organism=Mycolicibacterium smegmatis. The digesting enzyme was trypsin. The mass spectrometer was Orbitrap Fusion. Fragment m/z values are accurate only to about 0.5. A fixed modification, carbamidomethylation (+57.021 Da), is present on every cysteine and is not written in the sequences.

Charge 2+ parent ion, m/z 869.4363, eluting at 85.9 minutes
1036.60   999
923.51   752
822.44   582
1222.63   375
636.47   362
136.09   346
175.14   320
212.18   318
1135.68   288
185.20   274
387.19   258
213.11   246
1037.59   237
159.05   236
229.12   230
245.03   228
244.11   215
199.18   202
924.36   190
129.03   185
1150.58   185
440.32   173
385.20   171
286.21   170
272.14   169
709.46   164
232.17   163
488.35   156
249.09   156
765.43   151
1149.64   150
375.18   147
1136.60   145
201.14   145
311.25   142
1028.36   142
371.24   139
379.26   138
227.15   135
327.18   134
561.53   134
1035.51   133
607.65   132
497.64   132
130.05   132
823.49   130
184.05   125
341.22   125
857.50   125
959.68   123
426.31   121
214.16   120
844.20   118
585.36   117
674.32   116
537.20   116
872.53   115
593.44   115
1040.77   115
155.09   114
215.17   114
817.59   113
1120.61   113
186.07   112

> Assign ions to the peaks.
y1 +R = 175.14, y2 +G = 232.17, y3 +F = 379.26, y6 +GTV = 636.47, y7 +E = 765.43, y8 +G = 822.44, y9 +T = 923.51, y10 +L = 1036.60, y11 +V = 1135.68, y12 +S = 1222.63, b2 +TG = 159.05, b3 +L = 272.14, b4 +D = 387.19, b6-H2O = 585.36, a3 = 244.11, a5 = 488.35, a7 = 674.32, y8 M+1 = 823.49, y9 M+1 = 924.36, y10 M+1 = 1037.59, y11 M+1 = 1136.60

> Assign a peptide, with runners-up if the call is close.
{"TGLDESVLTGEGTVFGR": 0.99}

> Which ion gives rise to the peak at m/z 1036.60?
The m/z 1036.60 peak is y10, meaning the last 10 residues (LTGEGTVFGR), charge 1+.

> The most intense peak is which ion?
For m/z 1036.60, the assignment is y10: the last 10 residues (LTGEGTVFGR), charge 1+.

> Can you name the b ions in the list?
b2, b3 and b4.

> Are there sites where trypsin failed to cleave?
It has none.